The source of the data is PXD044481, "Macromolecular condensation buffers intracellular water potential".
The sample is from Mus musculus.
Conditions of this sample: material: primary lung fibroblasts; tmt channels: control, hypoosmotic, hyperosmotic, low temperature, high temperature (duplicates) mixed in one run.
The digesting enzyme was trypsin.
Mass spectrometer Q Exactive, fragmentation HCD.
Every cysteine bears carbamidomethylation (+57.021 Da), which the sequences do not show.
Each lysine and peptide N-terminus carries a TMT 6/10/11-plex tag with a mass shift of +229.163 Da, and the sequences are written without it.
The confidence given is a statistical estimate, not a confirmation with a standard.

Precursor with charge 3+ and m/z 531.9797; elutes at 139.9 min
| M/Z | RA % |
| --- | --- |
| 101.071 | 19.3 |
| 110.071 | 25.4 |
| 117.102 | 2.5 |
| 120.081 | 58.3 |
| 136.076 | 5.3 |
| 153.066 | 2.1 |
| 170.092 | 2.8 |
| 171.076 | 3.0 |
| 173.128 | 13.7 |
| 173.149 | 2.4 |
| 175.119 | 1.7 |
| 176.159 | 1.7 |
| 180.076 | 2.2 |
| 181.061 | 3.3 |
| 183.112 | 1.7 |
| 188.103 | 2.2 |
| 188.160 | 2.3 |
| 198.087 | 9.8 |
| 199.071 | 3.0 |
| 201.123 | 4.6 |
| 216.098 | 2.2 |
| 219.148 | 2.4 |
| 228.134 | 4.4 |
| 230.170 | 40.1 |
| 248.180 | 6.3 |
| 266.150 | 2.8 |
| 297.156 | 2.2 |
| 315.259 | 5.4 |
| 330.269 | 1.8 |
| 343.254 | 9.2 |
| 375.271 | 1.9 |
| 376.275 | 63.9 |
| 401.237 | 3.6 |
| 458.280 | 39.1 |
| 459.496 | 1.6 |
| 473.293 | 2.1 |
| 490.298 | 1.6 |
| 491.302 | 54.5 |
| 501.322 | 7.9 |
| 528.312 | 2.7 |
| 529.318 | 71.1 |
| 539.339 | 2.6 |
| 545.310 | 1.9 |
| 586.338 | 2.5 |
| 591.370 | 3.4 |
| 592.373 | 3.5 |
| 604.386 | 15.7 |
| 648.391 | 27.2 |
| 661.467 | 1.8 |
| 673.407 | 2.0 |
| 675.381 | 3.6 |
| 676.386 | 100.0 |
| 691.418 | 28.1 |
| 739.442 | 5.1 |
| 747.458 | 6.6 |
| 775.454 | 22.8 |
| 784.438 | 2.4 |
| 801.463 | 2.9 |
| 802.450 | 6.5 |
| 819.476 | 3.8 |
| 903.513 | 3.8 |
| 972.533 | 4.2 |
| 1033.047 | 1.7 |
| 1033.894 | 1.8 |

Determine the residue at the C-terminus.
K, lysine.

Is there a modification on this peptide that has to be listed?
No modifications to list.

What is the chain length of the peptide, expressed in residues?
Residue count: 10.

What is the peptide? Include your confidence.
IDAFVQSLDK, probability 99%

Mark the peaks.
676.386 b4 | 529.318 b3 | 376.275 y1 | 120.081 immonium F | 491.302 y2 | 230.170 tag ion | 458.280 b2 | 691.418 y4 | 648.391 a4 | 775.454 b5 | 101.071 immonium Q | 604.386 y3 | 173.128 internal SL-CO | 198.087 internal QS-H2O | 343.254 b1 | 501.322 a3 | 747.458 a5 | 802.450 y5-NH3 | 315.259 a1 | 201.123 internal SL | 228.134 internal VQ | 972.533 b7-H2O | 903.513 b6 | 819.476 y5 | 401.237 y5-H2O^2+ | 801.463 y5-H2O | 216.098 internal QS | 188.103 internal QS-CO | 473.293 y2-H2O | 673.407 y4-H2O | 183.112 internal SL-H2O

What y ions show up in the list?
y1, y2, y3, y4 and y5.

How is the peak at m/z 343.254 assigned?
m/z 343.254 is assigned as b1, that is, the first residue (I), charge 1+.

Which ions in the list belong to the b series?
b1, b2, b3, b4, b5 and b6.

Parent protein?
O-phosphoseryl-tRNA(Sec) selenium transferase (Sepsecs, Q6P6M7), residues 275 to 284.